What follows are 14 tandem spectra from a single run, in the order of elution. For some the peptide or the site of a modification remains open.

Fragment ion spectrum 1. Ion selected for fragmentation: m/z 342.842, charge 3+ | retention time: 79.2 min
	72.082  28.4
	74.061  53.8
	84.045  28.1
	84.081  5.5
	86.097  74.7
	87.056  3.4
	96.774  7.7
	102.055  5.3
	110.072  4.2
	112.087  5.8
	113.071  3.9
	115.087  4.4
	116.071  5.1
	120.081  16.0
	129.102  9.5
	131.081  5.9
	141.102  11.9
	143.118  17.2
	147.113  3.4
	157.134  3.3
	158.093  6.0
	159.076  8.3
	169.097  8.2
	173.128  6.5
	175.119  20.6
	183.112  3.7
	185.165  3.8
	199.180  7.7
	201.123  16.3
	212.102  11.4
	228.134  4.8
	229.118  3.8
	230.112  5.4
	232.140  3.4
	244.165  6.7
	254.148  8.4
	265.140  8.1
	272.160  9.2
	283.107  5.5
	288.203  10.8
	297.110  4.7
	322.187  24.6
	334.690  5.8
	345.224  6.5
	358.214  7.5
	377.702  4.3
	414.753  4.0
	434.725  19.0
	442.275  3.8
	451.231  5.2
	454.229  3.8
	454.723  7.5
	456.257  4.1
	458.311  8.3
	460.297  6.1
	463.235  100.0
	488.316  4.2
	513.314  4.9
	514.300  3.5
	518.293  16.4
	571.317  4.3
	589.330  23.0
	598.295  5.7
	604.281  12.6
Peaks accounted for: 175.12 y1 +R, 322.19 y2 +F, 451.23 y3 +E, 598.30 y4 +F, 377.70 y5²⁺ +R, 434.73 y6²⁺ +N, 463.24 y7²⁺ +G, 159.08 b2 +TG, 158.09 y1-NH3, 454.23 y7-H2O²⁺, 454.72 y7-NH3²⁺, 74.06 a1, 131.08 a2, 84.05 immonium E-H2O, 87.06 immonium N, 102.06 immonium E, 112.09 immonium R-NH3, 120.08 immonium F
Candidate: TGNRFEFR
Confidence in the match: firm, 99%
PTMs: none
Share of listed intensity explained: 43%
Backbone bonds with an ion: 7 of 7
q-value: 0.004

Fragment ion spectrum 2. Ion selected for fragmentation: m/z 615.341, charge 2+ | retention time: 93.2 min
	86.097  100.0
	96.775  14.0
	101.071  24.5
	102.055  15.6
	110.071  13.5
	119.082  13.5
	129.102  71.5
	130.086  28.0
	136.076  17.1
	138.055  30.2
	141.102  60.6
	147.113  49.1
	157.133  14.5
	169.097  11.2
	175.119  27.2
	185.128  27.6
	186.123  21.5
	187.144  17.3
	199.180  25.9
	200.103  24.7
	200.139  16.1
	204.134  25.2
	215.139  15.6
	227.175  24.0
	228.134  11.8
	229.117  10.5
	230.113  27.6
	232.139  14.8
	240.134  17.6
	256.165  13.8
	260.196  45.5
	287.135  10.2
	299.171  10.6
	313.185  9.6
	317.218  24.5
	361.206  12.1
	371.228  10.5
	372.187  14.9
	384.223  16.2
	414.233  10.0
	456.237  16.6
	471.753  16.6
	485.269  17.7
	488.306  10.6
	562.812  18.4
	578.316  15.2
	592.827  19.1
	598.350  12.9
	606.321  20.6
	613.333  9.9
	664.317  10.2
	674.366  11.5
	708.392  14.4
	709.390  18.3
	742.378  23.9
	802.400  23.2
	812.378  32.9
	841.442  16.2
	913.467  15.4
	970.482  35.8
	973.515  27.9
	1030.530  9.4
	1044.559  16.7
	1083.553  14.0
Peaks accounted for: 147.11 y1 +K, 260.20 y2 +L, 488.31 y4 +VE, 973.52 y8, 1044.56 y9 +A, 372.19 b3 +K[Carbamidomethyl]AD, 613.33 b5 +QL, 742.38 b6 +E, 841.44 b7 +V, 970.48 b8 +E, 1083.55 b9 +L, 129.10 y1-H2O, 130.09 y1-NH3, 371.23 y3-H2O, 240.13 b2-NH3, 86.10 immonium L/I, 101.07 immonium Q, 102.06 immonium E
Candidate: K[Carbamidomethyl]ADQLEVELK
Confidence in the match: tentative, 50%
Runners-up: [Carbamidomethyl]-KADQLEVELK - speculative, 20%
The doubt is over which residue is modified.

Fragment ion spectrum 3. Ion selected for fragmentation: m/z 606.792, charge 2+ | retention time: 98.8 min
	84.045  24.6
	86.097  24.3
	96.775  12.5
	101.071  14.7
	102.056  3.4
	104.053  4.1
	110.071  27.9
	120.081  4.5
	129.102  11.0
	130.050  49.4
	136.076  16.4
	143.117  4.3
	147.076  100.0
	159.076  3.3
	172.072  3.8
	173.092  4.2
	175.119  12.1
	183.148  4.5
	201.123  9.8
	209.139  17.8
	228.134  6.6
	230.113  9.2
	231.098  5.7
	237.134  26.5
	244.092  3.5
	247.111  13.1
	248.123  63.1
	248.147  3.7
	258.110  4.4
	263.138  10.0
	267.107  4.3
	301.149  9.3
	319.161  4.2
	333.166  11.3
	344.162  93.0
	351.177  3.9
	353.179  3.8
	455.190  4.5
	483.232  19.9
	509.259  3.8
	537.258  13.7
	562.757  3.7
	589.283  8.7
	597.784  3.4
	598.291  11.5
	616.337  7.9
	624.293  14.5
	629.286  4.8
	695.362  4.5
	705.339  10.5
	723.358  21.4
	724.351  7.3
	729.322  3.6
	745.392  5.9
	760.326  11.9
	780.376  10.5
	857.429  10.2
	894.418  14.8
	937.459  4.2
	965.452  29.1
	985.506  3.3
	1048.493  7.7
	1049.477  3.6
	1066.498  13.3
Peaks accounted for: 147.08 y1 +Q, 248.12 y2 +T, 319.16 y3 +A, 237.13 b2 +HV, 351.18 b3 +N, 537.26 b4 +W, 624.29 b5 +S, 723.36 b6 +V, 780.38 b7 +G, 894.42 b8 +N, 965.45 b9 +A, 483.23 b9²⁺, 1066.50 b10 +T, 130.05 y1-NH3, 230.11 y2-H2O, 231.10 y2-NH3, 301.15 y3-H2O, 333.17 b3-H2O, 705.34 b6-H2O, 353.18 b6-H2O²⁺, 1048.49 b10-H2O, 1049.48 b10-NH3, 209.14 a2, 509.26 a4, 695.36 a6, 937.46 a9, 597.78 precursor-H2O²⁺, 172.07 internal GN, 173.09 internal AT, 84.05 immonium Q-NH3, 101.07 immonium Q, 110.07 immonium H
Candidate: HVNWSVGNATQ
Confidence in the match: firm, 99%
PTMs: none
Share of listed intensity explained: 63%
Backbone bonds with an ion: 9 of 10
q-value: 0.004

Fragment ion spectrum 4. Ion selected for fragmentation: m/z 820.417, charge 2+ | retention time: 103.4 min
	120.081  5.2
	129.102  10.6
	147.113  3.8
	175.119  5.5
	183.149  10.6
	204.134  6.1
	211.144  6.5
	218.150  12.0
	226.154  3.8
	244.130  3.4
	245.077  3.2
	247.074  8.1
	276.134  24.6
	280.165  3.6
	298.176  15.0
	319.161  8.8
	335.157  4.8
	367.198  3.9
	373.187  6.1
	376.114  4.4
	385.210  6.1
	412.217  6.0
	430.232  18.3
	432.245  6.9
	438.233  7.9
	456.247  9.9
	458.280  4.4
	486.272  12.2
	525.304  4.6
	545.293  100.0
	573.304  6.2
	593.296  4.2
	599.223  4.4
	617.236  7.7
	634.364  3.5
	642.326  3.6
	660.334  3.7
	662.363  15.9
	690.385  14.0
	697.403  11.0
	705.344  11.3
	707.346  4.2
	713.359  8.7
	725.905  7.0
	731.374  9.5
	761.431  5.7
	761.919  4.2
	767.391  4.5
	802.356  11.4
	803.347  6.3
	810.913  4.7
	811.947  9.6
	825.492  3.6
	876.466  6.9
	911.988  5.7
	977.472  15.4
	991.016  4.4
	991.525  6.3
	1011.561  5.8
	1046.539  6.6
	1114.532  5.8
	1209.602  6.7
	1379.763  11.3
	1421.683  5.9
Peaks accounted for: 147.11 y1 +K, 218.15 y2 +A, 430.23 y4 +PD, 593.30 y5 +Y, 977.47 y8 +PTW, 1114.53 y9 +H, 412.22 b4, 525.30 b5 +I, 662.36 b6 +H, 1046.54 b9 +PTW, 1209.60 b10 +Y, 1421.68 b12 +PD, 129.10 y1-H2O, 280.17 b3-NH3, 634.36 a6, 810.91 precursor-H2O²⁺
Candidate: AKPDIHPTWYPDAK via the M+1 peak
Confidence in the match: firm, 99%
PTMs: none
Share of listed intensity explained: 22%
Backbone bonds with an ion: 7 of 13
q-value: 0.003

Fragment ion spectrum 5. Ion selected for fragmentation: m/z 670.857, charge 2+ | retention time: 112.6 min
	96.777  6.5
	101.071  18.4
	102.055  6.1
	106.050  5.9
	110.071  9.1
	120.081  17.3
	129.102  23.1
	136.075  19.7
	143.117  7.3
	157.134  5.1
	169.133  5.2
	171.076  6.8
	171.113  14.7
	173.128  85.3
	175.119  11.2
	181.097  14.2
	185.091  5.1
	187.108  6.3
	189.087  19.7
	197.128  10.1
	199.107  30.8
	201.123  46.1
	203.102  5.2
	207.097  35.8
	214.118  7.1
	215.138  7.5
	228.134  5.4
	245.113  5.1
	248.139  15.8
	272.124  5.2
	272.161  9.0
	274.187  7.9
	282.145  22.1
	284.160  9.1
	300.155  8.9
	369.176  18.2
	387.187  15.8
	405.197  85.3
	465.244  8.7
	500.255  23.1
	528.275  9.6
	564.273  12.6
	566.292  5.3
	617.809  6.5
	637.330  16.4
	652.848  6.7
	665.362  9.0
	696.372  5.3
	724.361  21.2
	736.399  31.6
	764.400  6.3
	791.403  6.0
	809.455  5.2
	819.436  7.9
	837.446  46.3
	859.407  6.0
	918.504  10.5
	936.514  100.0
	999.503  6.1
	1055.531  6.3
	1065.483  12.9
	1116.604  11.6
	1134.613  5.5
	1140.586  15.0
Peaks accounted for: 106.05 y1 +S, 207.10 y2 +T, 405.20 y4 +PT, 1140.59 y11, 201.12 b2 +TV, 272.16 b3 +A, 724.36 b7, 837.45 b8 +I, 936.51 b9 +V, 1134.61 b11 +PT, 189.09 y2-H2O, 387.19 y4-H2O, 736.40 y7-H2O, 819.44 b8-H2O, 918.50 b9-H2O, 1116.60 b11-H2O, 173.13 a2, 696.37 a7, 809.46 a8, 143.12 internal VA-CO, 169.13 internal VP-CO, 171.11 internal VA, 181.10 internal PT-H2O, 185.09 internal TT-H2O, 197.13 internal VP, 199.11 internal PT, 203.10 internal TT, 282.15 internal PTT-H2O, 300.16 internal PTT, 465.24 internal VDHI, 110.07 immonium H
Candidate: TVATVDHIVPTTS
Confidence in the match: firm, 99%
PTMs: none
Share of listed intensity explained: 68%
Backbone bonds with an ion: 7 of 12
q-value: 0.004

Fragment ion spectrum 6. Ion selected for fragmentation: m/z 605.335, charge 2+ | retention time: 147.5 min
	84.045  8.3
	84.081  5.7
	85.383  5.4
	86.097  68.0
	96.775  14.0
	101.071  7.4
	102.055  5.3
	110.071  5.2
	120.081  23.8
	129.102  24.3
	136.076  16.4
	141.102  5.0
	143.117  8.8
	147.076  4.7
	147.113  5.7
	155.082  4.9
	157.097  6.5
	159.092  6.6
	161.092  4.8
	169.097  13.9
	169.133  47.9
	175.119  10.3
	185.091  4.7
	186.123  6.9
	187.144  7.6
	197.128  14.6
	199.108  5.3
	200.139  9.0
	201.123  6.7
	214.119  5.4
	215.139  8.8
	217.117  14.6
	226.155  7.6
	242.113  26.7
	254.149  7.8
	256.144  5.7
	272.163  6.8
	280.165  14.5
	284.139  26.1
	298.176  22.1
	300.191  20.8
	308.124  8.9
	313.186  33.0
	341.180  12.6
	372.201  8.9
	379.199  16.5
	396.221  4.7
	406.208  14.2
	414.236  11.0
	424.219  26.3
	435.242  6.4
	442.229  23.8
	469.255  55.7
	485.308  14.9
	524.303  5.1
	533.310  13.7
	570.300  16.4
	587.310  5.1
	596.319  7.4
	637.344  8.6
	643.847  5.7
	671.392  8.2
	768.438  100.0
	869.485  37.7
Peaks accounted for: 300.19 y3 +PAL, 485.31 y5 +GK, 671.39 y6 +W, 768.44 y7 +P, 869.49 y8 +T, 435.24 y8²⁺, 533.31 y10²⁺ +PV, 242.11 b3 +SGP, 341.18 b4 +V, 442.23 b5 +T, 524.30 y10-H2O²⁺, 424.22 b5-H2O, 214.12 a3, 313.19 a4, 414.24 a5, 254.15 internal GPV, 280.17 internal PVT-H2O, 298.18 internal PVT, 372.20 internal WGK, 469.26 internal PWGK, 637.34 internal PWGKPA, 84.08 immonium K-NH3, 86.10 immonium L/I, 159.09 immonium W
Candidate: SGPVTPWGKPAL
Confidence in the match: firm, 99%
PTMs: none
Share of listed intensity explained: 56%
Backbone bonds with an ion: 7 of 11
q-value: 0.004

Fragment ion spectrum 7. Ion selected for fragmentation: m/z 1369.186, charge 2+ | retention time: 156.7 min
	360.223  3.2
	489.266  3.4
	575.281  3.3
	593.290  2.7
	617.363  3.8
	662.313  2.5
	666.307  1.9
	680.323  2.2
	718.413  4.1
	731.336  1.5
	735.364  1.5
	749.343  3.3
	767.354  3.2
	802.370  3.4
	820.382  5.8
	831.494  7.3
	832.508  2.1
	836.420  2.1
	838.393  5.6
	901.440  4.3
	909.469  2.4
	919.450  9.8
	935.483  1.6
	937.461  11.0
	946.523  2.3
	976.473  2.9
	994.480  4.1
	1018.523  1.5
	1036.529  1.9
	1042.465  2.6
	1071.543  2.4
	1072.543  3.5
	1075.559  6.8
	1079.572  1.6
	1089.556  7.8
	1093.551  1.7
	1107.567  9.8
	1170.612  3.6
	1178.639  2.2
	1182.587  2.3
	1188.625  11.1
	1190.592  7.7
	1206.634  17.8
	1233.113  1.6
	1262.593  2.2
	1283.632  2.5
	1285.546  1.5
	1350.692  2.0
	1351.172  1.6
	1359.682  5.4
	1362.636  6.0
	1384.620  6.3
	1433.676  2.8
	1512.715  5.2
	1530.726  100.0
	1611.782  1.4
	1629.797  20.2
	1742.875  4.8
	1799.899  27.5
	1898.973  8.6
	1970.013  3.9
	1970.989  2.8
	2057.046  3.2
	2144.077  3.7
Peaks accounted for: 360.22 y3 +NVK, 489.27 y4 +E, 617.36 y5 +K, 718.41 y6 +T, 831.49 y7 +L, 946.52 y8 +D, 1075.56 y9 +E, 2144.08 y21, 1072.54 y21²⁺, 1182.59 y23²⁺ +GY, 1233.11 y24²⁺ +T, 1283.63 y25²⁺ +T, 593.29 b6, 575.28 b6-H2O, 1359.68 precursor-H2O²⁺
Candidate: GLTTGYESAVAIPSAGDAEDLTKENVK via the M+1 peak
Confidence in the match: fair, 75%
Runners-up: GLTTGYSEAVAIPSAGDAEDLTKENVK via the M+1 peak - speculative, 10%
The order of two neighbouring residues is in doubt.

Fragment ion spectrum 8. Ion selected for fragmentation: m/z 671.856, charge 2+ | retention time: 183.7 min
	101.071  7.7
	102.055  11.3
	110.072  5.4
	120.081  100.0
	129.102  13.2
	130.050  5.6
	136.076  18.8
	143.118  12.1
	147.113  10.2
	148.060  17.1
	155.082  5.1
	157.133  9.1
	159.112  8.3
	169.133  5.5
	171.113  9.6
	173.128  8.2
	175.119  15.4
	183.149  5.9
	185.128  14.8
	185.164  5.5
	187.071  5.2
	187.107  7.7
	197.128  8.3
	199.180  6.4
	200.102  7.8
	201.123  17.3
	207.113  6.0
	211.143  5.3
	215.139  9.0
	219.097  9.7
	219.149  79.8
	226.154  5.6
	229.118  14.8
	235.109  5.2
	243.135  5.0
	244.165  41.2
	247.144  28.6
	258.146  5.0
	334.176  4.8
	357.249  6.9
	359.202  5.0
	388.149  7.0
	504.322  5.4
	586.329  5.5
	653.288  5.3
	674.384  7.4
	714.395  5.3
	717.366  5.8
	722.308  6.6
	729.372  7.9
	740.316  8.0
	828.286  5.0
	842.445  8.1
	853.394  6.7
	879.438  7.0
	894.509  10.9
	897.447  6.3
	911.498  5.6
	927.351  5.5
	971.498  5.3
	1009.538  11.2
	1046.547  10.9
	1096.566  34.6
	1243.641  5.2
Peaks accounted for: 147.11 y1 +K, 244.17 y2 +P, 357.25 y3 +I, 504.32 y4 +F, 894.51 y8, 1009.54 y9 +D, 1096.57 y10 +S, 1243.64 y11 +F, 247.14 b2 +VF, 334.18 b3 +S, 740.32 b7, 129.10 y1-H2O, 226.15 y2-H2O, 722.31 b7-H2O, 219.15 a2, 183.15 internal IP-CO, 207.11 internal FS-CO, 211.14 internal IP, 235.11 internal FS, 120.08 immonium F
Candidate: VFSDGSFVFIPK
Confidence in the match: firm, 99%
PTMs: none
Share of listed intensity explained: 52%
Backbone bonds with an ion: 9 of 11
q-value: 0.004

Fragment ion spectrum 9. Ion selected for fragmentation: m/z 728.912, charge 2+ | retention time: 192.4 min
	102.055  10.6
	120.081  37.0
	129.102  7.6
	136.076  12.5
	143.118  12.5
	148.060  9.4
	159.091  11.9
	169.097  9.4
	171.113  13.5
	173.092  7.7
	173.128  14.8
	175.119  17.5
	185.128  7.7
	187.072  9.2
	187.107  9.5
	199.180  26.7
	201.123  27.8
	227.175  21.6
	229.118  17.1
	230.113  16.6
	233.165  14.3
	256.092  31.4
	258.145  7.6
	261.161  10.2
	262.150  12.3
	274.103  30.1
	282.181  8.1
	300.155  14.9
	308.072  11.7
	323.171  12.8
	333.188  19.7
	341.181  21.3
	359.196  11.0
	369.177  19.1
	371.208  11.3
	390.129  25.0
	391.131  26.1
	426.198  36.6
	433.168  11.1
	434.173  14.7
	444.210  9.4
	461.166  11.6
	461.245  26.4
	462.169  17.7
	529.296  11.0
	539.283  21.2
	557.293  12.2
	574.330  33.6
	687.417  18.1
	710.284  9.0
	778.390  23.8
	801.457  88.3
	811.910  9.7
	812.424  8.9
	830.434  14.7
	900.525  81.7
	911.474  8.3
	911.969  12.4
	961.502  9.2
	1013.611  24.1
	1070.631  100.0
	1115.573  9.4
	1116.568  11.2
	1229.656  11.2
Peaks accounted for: 175.12 y1 +R, 262.15 y2 +S, 333.19 y3 +A, 461.25 y4 +Q, 574.33 y5 +L, 687.42 y6 +L, 801.46 y7 +N, 900.53 y8 +V, 1013.61 y9 +L, 1070.63 y10 +G, 187.07 b2 +EG, 274.10 b3 +S, 444.21 b5 +IG, 557.29 b6 +L, 256.09 b3-H2O, 369.18 b4-H2O, 426.20 b5-H2O, 539.28 b6-H2O, 102.06 a1, 529.30 a6, 143.12 internal IG-CO, 171.11 internal IG, 173.13 internal SI-CO, 199.18 internal LL-CO, 201.12 internal SI, 227.18 internal LL, 258.15 internal GSI
Candidate: EGSIGLVNLLQASR
Confidence in the match: firm, 99%
PTMs: none
Share of listed intensity explained: 60%
Backbone bonds with an ion: 12 of 13
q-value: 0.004

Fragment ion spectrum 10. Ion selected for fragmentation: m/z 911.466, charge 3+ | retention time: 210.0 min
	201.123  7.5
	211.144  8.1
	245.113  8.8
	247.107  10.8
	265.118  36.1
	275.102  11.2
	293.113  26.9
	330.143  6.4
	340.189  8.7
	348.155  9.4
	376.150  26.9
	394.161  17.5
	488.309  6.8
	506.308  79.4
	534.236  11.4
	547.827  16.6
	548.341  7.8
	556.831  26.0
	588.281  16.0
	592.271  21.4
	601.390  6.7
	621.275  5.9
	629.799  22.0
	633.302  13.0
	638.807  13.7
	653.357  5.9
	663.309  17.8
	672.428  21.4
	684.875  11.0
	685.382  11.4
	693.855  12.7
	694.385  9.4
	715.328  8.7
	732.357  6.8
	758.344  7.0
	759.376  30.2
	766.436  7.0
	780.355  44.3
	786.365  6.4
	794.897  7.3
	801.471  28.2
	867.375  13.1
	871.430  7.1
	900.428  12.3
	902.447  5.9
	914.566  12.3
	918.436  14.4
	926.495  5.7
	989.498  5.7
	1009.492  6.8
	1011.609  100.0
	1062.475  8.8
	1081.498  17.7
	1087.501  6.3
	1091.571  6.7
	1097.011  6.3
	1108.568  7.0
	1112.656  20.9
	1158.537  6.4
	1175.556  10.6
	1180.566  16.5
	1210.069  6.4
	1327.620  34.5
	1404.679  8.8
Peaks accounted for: 1062.48 b10, 1175.56 b11 +L, 1404.68 b13 +TQ, 926.50 y18-NH3²⁺, 786.37 b7-H2O, 1158.54 b11-NH3
Candidate: TPTLDEFGSNLTQQAADGKLDPVVGR via the M+3 peak
Confidence in the match: speculative, 35%

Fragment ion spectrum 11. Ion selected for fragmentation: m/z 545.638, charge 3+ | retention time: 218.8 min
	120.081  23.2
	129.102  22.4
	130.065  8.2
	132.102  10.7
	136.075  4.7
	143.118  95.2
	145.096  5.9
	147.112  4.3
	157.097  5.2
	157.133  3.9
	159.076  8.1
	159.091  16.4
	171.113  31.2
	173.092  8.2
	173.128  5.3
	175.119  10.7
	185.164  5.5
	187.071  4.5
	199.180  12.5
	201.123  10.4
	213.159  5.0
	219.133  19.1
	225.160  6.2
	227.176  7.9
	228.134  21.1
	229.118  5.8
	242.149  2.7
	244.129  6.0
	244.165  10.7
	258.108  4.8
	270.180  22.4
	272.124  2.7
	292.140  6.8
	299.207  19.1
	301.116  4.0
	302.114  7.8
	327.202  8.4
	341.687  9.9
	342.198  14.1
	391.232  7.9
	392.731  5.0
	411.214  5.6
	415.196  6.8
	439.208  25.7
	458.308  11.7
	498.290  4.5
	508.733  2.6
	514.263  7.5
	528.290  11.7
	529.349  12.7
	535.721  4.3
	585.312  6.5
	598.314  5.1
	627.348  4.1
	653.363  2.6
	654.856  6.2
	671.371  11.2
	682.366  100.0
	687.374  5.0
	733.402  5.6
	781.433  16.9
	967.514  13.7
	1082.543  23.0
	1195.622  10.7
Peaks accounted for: 147.11 y1 +K, 244.17 y2 +P, 391.23 y3 +F, 528.29 y4 +H, 585.31 y5 +G, 682.37 y6 +P, 341.69 y6²⁺, 781.43 y7 +V, 967.51 y8 +W, 1082.54 y9 +D, 1195.62 y10 +I, 598.31 y10²⁺, 654.86 y11²⁺ +I, 171.11 b2 +GI, 228.13 b3 +G, 327.20 b4 +V, 129.10 y1-H2O, 687.37 b13-H2O²⁺, 143.12 a2, 299.21 a4, 157.10 internal GV, 185.16 internal VI-CO, 199.18 internal II-CO, 201.12 internal ID-CO, 213.16 internal VI, 227.18 internal II, 229.12 internal ID, 270.18 internal IGV, 292.14 internal PGH, 302.11 internal DW, 415.20 internal IDW, 439.21 internal PGHF, 514.26 internal IDWV, 120.08 immonium F, 159.09 immonium W
Candidate: GIGVIIDWVPGHFPK
Confidence in the match: tentative, 50%
Runners-up: GIGVILDWVPGHFPK - tentative, 50%
Mass alone cannot separate the I and L versions.

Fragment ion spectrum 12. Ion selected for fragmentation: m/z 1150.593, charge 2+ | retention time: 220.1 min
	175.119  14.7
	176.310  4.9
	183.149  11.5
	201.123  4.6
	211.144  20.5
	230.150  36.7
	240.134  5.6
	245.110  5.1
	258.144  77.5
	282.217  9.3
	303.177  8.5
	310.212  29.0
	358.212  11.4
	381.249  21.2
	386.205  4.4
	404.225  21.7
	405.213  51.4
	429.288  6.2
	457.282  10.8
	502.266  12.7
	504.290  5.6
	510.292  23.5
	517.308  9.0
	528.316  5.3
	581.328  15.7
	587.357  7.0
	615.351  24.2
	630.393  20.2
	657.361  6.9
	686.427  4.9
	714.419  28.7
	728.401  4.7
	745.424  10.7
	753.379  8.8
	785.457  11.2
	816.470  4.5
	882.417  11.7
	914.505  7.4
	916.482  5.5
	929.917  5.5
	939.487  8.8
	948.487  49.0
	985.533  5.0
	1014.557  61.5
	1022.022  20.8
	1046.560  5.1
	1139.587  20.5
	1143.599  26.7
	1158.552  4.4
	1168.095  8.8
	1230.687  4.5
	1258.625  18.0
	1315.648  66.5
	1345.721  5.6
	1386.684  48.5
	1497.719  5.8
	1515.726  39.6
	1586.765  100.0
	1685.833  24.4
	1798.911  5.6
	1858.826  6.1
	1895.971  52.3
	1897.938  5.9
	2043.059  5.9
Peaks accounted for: 175.12 y1 +R, 303.18 y2 +Q, 404.23 y3 +T, 517.31 y4 +L, 630.39 y5 +L, 745.42 y6 +D, 1014.56 y9 +PTA, 1143.60 y10 +E, 1258.63 y11 +D
Candidate: [Carbamidomethyl]-ALFPIVDAASDEPTADLLTQR
Confidence in the match: speculative, 30%
Runners-up: ALFPIVDAASD[Carbamidomethyl]EPTADLLTQR - speculative, 25%; ALFPIVD[Carbamidomethyl]AASDEPTADLLTQR - speculative, 5%
The doubt is over which residue is modified.

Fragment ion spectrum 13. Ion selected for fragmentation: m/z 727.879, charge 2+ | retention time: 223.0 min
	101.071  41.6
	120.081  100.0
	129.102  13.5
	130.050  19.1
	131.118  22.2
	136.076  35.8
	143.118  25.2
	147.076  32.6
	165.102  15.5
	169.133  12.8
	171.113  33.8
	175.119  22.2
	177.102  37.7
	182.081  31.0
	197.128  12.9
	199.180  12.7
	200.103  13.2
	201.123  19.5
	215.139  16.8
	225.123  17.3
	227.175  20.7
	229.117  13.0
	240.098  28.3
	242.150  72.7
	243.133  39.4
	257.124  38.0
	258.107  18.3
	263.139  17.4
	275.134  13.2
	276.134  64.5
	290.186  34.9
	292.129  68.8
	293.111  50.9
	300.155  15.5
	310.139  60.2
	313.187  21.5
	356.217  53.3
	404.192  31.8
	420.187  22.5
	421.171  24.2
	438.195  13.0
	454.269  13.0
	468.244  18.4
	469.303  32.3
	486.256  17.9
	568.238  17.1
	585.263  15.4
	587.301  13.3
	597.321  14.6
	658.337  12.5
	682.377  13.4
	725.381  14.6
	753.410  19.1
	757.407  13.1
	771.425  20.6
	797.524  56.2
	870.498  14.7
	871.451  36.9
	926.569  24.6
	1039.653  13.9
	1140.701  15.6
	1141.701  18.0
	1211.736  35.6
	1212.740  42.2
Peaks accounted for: 182.08 y1 +Y, 310.14 y2 +Q, 438.20 y3 +Q, 585.26 y4 +F, 171.11 b2 +VA, 486.26 b5 +IDS, 771.43 b8 +ITA, 870.50 b9 +V, 292.13 y2-H2O, 293.11 y2-NH3, 420.19 y3-H2O, 421.17 y3-NH3, 568.24 y4-NH3, 468.24 b5-H2O, 682.38 b7-H2O, 753.41 b8-H2O, 143.12 a2, 300.16 internal AID, 404.19 internal FQQ, 101.07 immonium Q, 120.08 immonium F, 136.08 immonium Y
Candidate: VAIDSITAVFQQY
Confidence in the match: firm, 99%
PTMs: none
Share of listed intensity explained: 39%
Backbone bonds with an ion: 7 of 12
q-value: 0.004

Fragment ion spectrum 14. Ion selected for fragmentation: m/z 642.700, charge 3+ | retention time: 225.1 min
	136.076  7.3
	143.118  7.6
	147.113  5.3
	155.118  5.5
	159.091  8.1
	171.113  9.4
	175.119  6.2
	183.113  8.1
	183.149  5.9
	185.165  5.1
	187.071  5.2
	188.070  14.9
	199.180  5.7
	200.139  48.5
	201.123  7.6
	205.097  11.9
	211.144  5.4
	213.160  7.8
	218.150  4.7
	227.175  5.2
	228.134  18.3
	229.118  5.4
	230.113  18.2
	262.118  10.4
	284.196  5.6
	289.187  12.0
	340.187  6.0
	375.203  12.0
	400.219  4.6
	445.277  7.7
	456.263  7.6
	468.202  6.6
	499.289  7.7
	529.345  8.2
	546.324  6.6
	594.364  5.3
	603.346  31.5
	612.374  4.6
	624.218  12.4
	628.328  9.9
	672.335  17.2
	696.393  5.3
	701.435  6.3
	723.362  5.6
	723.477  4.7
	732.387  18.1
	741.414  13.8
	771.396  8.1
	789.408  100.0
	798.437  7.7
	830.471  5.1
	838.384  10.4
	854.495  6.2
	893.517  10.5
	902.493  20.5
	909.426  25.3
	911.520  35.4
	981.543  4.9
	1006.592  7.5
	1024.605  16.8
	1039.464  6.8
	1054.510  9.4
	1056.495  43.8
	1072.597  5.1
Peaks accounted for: 147.11 y1 +K, 218.15 y2 +A, 289.19 y3 +A, 445.28 y5 +GV, 546.32 y6 +T, 603.35 y7 +G, 732.39 y8 +E, 789.41 y9 +G, 902.49 y10 +I, 1072.60 y12 +GL, 628.33 b6, 741.41 b7 +L, 854.50 b8 +L, 911.52 b9 +G, 1024.61 b10 +L, 200.14 y2-H2O, 201.12 y2-NH3, 771.40 y9-H2O, 499.29 y11-H2O²⁺, 1006.59 b10-H2O, 143.12 internal LG-CO, 171.11 internal LG, 187.07 internal GE, 199.18 internal IL-CO, 227.18 internal IL, 228.13 internal GVA, 284.20 internal LLG
Candidate: VGTEQILLGLIGEGTGVAAK
Confidence in the match: firm, 99%
PTMs: none
Share of listed intensity explained: 55%
Backbone bonds with an ion: 13 of 19
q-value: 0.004

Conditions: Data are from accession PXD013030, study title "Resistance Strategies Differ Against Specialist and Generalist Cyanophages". Protein digestion was performed with trypsin. Measured on Q Exactive (HCD).